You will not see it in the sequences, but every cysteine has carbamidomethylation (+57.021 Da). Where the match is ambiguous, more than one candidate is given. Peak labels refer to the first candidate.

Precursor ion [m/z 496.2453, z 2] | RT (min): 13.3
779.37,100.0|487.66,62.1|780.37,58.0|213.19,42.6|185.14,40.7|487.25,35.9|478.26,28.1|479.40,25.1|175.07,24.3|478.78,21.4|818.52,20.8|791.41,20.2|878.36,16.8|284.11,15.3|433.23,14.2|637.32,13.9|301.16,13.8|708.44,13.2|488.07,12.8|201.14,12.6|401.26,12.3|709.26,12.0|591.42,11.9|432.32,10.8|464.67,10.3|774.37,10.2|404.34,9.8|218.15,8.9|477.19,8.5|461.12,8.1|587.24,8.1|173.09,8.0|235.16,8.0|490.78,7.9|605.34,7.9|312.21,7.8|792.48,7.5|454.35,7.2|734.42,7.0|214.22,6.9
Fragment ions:
218.15,y2
477.19,y5
637.32,y6
708.44,y7
779.37,y8
213.19,b2
284.11,b3
774.37,b8
201.14,y2-NH3
185.14,a2
487.66,parent-H2O++
780.37,y8 iso1
Top candidate: VIAACGSDAK - 99%
Theoretical neutral mass: 990.4804 Da
Share of listed intensity explained: 50%
Species: Prymnesium parvum
Precursor neutral mass: 990.476 Da

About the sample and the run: This sample is of Prymnesium parvum origin. Experimental condition: strain: 12B1; material: lyophilized cell pellet; extract: tryptic peptides (urea/SDS lysate). Proteolytic enzyme: trypsin. Data were collected with CID fragmentation on Orbitrap Fusion. Expect fragment mass errors of up to 0.5 m/z.